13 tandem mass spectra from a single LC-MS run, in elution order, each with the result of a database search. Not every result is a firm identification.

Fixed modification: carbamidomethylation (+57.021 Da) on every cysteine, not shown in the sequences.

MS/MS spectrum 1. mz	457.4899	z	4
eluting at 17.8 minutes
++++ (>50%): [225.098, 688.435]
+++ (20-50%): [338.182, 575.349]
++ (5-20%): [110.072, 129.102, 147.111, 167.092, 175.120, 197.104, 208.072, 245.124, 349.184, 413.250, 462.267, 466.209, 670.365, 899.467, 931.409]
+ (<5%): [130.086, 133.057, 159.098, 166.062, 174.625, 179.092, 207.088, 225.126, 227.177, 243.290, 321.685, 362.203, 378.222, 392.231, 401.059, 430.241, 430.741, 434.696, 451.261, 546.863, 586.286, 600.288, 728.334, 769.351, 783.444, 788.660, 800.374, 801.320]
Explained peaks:
- H immonium, 110.072
- y1-H2O, 129.102
- y1-NH3, 130.086
- y1, 147.111
- y5+++, 167.092
- y4, 362.203
- b7++, 392.231
- y9++, 466.209
- y6, 586.286
- b6, 670.365
- b7, 783.444
- y9, 931.409
Peptide: LSQRGQLLSEESHSAGK (very likely, 90%)
Order not fixed by the main ion series: L1-Q6, S9-E11, S14-G16
Looks chimeric with: SHLILSSR/2 at m/z 456.77, with y1 175.120, b2 225.098, b3 338.182, y3 349.184, y4 462.267, y5 575.349, y6 688.435

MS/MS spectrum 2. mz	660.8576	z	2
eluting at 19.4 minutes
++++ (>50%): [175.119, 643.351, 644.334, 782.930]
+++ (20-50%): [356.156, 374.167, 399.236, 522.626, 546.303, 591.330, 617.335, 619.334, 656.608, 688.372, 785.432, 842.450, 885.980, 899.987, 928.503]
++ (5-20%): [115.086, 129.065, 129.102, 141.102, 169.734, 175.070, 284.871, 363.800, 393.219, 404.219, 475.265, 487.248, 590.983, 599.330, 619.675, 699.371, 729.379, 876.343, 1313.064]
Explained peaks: -
Peptide: no reliable match

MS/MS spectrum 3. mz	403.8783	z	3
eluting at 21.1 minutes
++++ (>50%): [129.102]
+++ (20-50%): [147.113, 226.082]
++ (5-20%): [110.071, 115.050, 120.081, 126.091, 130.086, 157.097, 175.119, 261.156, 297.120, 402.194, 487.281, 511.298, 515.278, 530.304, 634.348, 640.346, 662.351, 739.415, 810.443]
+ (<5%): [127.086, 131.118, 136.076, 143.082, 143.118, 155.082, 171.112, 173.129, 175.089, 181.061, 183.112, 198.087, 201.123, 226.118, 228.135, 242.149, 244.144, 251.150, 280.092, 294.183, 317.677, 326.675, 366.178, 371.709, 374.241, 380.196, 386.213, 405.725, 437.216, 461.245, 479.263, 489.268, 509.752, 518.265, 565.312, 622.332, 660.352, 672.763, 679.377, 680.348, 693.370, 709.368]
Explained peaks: -
Peptide: not identified

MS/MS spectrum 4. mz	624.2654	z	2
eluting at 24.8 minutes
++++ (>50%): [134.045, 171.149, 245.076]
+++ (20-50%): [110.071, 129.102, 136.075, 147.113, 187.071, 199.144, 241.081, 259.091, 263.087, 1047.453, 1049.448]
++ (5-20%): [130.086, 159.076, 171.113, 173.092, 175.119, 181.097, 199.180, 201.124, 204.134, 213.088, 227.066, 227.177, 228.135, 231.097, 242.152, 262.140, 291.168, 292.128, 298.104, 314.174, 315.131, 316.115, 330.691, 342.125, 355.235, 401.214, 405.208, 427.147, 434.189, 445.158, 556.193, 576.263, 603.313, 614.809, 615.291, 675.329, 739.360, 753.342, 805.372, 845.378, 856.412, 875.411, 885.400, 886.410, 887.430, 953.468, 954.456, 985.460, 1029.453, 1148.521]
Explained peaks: -
Peptide: no peptide assigned

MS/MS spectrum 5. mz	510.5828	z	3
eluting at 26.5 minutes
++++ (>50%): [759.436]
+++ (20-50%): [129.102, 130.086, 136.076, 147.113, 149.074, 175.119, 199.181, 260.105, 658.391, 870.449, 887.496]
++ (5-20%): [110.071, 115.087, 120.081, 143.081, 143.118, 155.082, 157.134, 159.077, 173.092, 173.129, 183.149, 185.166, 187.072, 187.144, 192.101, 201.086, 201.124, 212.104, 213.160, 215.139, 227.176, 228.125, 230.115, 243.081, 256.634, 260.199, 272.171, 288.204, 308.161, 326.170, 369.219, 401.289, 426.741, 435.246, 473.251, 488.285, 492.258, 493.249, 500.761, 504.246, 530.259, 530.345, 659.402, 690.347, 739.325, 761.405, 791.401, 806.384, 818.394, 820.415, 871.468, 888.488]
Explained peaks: -
Peptide: no peptide assigned

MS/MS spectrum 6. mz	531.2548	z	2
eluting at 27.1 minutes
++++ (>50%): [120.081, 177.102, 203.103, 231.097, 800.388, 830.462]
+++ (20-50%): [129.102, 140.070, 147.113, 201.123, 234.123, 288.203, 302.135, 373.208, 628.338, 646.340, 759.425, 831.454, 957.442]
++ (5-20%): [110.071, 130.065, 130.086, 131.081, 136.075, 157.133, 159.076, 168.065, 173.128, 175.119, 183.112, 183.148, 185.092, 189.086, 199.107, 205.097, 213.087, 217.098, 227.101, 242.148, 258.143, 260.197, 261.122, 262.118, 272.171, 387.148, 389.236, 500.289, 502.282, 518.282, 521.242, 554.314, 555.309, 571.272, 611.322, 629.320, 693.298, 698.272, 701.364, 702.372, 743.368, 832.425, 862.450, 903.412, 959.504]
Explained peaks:
- F immonium, 120.081
- y1, 175.119
- a2, 234.123
- b2, 262.118
- y2, 288.203
- y5, 628.338
- y6, 743.368
- y7, 800.388
Peptide: NFGDQPDIR (very likely, 95%)
Order not fixed by the main ion series: N1-F2, Q5-D7

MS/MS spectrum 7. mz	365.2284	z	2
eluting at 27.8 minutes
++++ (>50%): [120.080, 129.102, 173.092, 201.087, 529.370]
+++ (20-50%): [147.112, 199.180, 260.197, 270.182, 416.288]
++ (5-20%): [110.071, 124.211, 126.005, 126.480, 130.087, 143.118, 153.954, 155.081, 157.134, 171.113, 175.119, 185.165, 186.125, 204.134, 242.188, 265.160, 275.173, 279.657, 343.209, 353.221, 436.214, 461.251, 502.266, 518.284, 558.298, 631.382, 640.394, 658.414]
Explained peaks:
- y1-H2O, 129.102
- y1-NH3, 130.087
- int LG-CO, 143.118
- y1, 147.112
- int LG, 171.113
- a2, 173.092
- b2, 201.087
- y2-H2O, 242.188
- y2, 260.197
- int LGV, 270.182
- y4, 416.288
- y5, 529.370
- y6, 658.414
Peptide: AELGVLK (very likely, 90%)
Order not fixed by the main ion series: G4-V5

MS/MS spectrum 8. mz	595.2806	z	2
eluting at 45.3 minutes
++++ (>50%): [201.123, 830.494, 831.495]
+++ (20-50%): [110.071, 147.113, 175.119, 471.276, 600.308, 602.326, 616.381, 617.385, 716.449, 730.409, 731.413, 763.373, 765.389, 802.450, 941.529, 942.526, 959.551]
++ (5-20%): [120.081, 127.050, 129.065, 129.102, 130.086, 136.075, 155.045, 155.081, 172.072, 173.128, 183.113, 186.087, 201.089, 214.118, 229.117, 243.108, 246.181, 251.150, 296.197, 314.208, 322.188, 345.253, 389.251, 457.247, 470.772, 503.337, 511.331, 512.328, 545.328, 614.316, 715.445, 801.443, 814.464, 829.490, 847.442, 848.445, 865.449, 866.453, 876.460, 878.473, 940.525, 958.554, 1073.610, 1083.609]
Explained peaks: -
Peptide: no peptide assigned

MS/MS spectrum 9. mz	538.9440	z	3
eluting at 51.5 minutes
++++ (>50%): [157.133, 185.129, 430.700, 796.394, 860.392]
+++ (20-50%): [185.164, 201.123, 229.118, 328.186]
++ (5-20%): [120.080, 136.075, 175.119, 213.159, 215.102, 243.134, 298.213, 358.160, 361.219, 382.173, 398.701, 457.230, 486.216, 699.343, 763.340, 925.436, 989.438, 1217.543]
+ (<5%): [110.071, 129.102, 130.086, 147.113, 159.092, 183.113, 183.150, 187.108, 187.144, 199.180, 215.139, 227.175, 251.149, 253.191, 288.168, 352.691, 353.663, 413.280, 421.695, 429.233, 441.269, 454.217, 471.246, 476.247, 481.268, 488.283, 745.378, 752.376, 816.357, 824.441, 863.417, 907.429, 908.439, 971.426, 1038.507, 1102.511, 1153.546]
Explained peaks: -
Peptide: none found

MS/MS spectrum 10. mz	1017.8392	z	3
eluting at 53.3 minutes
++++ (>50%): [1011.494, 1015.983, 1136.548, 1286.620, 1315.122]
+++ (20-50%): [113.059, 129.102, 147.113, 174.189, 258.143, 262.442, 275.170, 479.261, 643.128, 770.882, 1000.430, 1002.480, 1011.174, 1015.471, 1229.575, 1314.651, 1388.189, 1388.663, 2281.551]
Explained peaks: -
Peptide: no reliable match

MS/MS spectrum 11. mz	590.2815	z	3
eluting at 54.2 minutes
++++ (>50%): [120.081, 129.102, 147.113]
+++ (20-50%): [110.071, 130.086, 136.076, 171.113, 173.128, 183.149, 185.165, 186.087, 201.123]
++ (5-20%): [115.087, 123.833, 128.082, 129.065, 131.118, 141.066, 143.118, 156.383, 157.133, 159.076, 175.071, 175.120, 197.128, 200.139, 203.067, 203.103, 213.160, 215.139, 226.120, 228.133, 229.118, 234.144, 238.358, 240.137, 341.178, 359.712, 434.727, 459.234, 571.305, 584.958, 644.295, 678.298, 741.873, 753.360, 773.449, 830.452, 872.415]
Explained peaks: -
Peptide: unknown

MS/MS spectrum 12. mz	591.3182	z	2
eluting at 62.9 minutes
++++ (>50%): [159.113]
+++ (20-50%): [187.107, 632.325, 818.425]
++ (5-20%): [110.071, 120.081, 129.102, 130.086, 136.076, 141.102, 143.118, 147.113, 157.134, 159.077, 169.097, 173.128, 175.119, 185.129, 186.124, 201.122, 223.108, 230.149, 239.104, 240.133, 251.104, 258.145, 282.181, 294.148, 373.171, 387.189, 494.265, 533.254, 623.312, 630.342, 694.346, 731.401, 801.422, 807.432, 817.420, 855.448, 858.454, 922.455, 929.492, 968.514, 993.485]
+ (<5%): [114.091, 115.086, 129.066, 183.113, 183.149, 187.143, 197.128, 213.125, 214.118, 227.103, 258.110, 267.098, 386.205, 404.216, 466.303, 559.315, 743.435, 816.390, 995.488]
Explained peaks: -
Peptide: unknown

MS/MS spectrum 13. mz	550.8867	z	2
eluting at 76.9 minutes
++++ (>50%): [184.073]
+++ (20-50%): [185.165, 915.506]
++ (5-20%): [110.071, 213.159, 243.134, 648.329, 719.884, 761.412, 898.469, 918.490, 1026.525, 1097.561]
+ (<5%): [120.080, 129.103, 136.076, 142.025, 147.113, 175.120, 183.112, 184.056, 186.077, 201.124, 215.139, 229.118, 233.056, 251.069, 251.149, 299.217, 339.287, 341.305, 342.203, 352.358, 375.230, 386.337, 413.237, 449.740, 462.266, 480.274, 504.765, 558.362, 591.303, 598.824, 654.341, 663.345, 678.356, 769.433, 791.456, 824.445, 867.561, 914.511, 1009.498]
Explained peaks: -
Peptide: none found

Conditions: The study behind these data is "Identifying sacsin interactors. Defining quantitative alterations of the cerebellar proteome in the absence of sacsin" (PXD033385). The study's record names Homo sapiens and Mus musculus. Experimental condition: strain: C57BL/6; material: cerebellum; genotype: Sacs knockout; extract: whole tissue lysate (8 M urea); method: Orbitrap Exploris 480. Protease: trypsin. MS/MS fragmentation: HCD.